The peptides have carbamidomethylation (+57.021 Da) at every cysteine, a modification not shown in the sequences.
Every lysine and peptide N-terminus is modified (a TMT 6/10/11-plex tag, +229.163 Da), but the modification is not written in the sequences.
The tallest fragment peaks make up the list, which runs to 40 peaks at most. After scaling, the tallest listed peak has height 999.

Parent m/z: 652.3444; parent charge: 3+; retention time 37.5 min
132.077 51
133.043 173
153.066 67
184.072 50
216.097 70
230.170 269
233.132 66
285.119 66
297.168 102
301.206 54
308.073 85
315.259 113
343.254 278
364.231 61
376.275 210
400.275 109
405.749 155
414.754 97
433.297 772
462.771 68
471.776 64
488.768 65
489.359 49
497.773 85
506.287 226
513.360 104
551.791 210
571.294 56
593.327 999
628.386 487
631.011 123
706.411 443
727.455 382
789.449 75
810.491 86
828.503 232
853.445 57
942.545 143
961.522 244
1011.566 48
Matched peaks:
y1	376.28
y2	433.30
y3	593.33
y3 2+	297.17
y4	706.41
y5	853.45
b1	301.21
b2	400.28
b3	513.36
b4	628.39
b5	727.46
b6	828.50
b7	942.55
y5-CH4SO	789.45
b6-H2O	810.49
prec-CH4SO 3+	631.01
internal TN	216.10
internal CM(ox)	308.07
Imm-C(cam)	133.04
intact tag	230.17
Best candidate: AVLDVTNCM(ox)LCGK
Confidence: very high, 99%
Molecular formula: C76[13C]8H145N19[15N]2O25S3 | Explained intensity: 70% | Bonds covered: 12 of 12 | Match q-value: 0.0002 | Source protein: CoB--CoM heterodisulfide reductase iron-sulfur subunit A family protein (DQK91_16370, A0A6P1ZHA7) | Location: 151-163 | Taxon: Oceanidesulfovibrio marinus | Order not fixed by the main ion series: none

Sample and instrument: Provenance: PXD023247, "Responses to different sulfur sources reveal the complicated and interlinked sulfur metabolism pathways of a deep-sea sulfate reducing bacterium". In terms of species, the sample is from Oceanidesulfovibrio marinus. Recorded for this sample: run type: fraction series; strain: CS1; material: cells. Protease for the digest: trypsin. Fragment spectra were generated by HCD and measured on Q Exactive Plus.